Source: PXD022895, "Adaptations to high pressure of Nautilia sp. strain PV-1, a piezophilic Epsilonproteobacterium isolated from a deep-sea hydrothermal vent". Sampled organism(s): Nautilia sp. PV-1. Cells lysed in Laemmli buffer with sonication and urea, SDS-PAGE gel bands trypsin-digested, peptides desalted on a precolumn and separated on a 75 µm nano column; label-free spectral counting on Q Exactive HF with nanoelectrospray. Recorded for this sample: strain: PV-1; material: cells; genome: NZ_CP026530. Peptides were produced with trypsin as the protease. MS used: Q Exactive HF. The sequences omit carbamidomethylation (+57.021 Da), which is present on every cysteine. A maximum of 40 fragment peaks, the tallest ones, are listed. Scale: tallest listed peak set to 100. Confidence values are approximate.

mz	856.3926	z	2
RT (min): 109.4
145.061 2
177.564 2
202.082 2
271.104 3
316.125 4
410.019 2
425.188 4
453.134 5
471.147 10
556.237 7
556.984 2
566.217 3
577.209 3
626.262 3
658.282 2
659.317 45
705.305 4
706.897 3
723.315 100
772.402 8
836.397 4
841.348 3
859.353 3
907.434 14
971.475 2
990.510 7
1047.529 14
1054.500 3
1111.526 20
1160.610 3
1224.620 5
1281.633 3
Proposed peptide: SGGNN(+0.98)GIGFAIPSNM(+15.99)MK (0.85)
Formula: C71H114N20O25S2 | Calculated monoisotopic mass: 1710.7705 Da | Error: +0.1 ppm | Share of listed intensity explained: 89% | Bonds covered: 12 of 16 | Protein match: Serine protease (NAMH_0044, B9L778) | Order not fixed by the main ion series: S1-G2, S13-N14, M15-K17
Peak annotations: b2 (145.06), b3 (202.08), b4 (316.13), y3 (425.19), b6-NH3 (471.15), int PSNM(+15.99)M (577.21), y5 (626.26), b8 (658.28), y6-CH4SO (659.32), y6-H2O (705.31), y6 (723.32), y7-CH4SO (772.40), y7 (836.40), b10-NH3 (859.35), y8 (907.43), y9-CH4SO (990.51), y10-CH4SO (1047.53), y9 (1054.50), y10 (1111.53), y11-CH4SO (1160.61), y11 (1224.62), y12 (1281.63)